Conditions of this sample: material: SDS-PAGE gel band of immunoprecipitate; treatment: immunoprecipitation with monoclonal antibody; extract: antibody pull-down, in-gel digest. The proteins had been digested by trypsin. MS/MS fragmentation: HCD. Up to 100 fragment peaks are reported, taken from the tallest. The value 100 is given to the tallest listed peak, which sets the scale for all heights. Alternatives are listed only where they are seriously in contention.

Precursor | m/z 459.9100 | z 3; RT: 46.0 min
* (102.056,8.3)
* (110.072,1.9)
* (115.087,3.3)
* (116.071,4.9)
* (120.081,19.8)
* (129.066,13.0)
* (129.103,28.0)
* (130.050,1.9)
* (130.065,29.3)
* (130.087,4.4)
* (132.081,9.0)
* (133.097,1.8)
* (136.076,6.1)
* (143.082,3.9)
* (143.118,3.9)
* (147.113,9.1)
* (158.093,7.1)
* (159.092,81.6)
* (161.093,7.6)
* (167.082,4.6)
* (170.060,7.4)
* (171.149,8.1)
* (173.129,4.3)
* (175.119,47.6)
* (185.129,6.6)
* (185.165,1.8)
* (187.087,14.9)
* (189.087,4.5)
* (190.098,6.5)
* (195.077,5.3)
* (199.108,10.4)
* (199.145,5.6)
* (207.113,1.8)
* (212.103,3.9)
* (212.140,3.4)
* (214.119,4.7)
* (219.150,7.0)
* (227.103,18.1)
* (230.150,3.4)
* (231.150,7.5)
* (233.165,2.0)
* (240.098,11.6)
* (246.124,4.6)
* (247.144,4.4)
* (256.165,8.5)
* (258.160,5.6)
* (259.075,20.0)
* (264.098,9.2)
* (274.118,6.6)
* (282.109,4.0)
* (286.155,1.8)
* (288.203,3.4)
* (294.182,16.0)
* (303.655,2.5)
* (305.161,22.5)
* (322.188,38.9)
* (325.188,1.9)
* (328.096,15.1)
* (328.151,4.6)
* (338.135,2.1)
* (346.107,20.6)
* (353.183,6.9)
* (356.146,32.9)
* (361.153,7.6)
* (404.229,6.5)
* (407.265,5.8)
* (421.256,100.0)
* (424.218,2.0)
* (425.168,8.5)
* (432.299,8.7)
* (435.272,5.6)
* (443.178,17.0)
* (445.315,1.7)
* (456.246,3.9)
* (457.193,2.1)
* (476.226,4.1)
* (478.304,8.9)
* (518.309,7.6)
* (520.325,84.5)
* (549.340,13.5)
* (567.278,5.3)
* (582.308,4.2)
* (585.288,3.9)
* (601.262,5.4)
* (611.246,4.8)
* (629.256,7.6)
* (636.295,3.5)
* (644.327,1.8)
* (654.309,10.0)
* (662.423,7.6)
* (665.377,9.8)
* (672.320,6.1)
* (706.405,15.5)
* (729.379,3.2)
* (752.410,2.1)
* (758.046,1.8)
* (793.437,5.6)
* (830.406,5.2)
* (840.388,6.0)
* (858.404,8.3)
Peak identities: Imm-E (102.06), Imm-F (120.08), y1-NH3 (158.09), Imm-W (159.09), internal VV-CO (171.15), y1 (175.12), internal TP (199.11), internal VV (199.15), b2-H2O (212.14), internal VF-CO (219.15), internal PE (227.10), b2 (230.15), internal SW-CO (246.12), internal VF (247.14), internal WV-CO (258.16), internal SW (274.12), internal WV (286.16), y2-NH3 (305.16), y2 (322.19), b6-NH3^2+ (328.15), internal PEE-H2O (338.14), internal PEE (356.15), y3-NH3 (404.23), y3 (421.26), internal PEES (443.18), b4 (456.25), internal TPEE (457.19), y4 (520.33), b5-H2O (567.28), b5 (585.29), internal PEESW (629.26), a6 (644.33), b6-H2O (654.31), b6 (672.32), y5 (706.41), y6 (793.44), a7 (830.41), b7-H2O (840.39), b7 (858.40)
Interpretation: KTPEESWVVFR - 0.99
Mods: none
Molecular formula: C64H96N16O18
Mass error: -0.5 ppm
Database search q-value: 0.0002
From protein: Sorting nexin-16 (SNX16, P57768)
Protein positions: 133-143
Observed mass: 1376.708 Da
Order taken from the database: K1-T2, P3-E4